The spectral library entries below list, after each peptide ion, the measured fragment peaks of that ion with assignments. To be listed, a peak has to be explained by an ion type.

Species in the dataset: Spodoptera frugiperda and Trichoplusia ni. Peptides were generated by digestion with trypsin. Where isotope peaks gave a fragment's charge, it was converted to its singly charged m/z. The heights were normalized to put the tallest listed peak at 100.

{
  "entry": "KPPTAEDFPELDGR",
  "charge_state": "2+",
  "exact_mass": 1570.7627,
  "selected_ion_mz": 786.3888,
  "msms": {"1443.674": [100, "y13"],"1425.665": [7, "y13-H2O"],"1346.622": [63, "y12"],"1249.569": [15, "y11"],"1148.521": [12, "y10"],"1077.484": [9, "y9"],"948.442": [11, "y8"],"833.414": [37, "y7"],"739.362": [4, "b7"],"686.347": [19, "y6"],"611.268": [9, "internal PPTAED"],"589.294": [11, "y5"],"514.213": [5, "internal PTAED"],"460.251": [6, "y4"],"399.185": [3, "internal PTAE"],"367.198": [4, "internal PPTA"],"361.183": [19, "b7-H2O++"],"305.197": [6, "b3-H2O"],"296.160": [4, "internal PPT"],"232.140": [60, "y2"],"226.155": [14, "b2"],"209.129": [5, "b2-NH3"],"208.144": [9, "b2-H2O"],"199.108": [6, "internal PT"],"195.113": [4, "internal PP"],"175.119": [22, "y1"],"171.113": [5, "internal PT-CO"],"158.092": [5, "y1-NH3"]}
}
Confidence in the match: 99%

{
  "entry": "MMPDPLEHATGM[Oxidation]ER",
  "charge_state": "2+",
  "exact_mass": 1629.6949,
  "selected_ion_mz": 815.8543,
  "msms": {"1435.662": [5, "y13-CH4SO"],"1368.619": [25, "y12"],"1304.622": [28, "y12-CH4SO"],"1271.565": [10, "y11"],"1207.569": [6, "y11-CH4SO"],"1156.541": [100, "y10"],"1138.526": [11, "y10-H2O"],"1092.543": [99, "y10-CH4SO"],"1059.493": [8, "y9"],"946.406": [20, "y8"],"882.404": [15, "y8-CH4SO"],"753.363": [31, "y7-CH4SO"],"750.336": [4, "y13++"],"689.326": [3, "internal PDPLEH"],"680.303": [17, "y6"],"609.265": [12, "y5"],"552.269": [6, "internal PDPLE"],"545.268": [8, "y5-CH4SO"],"508.219": [5, "y4"],"477.246": [4, "internal PLEH"],"444.219": [3, "y4-CH4SO"],"423.225": [6, "internal PDPL"],"344.127": [3, "internal MPD"],"340.185": [13, "internal PLE"],"310.139": [7, "internal PDP"],"263.088": [12, "b2"],"235.093": [27, "a2"],"175.119": [14, "y1"],"110.072": [9, "imm H"]}
}
Confidence in the match: 99%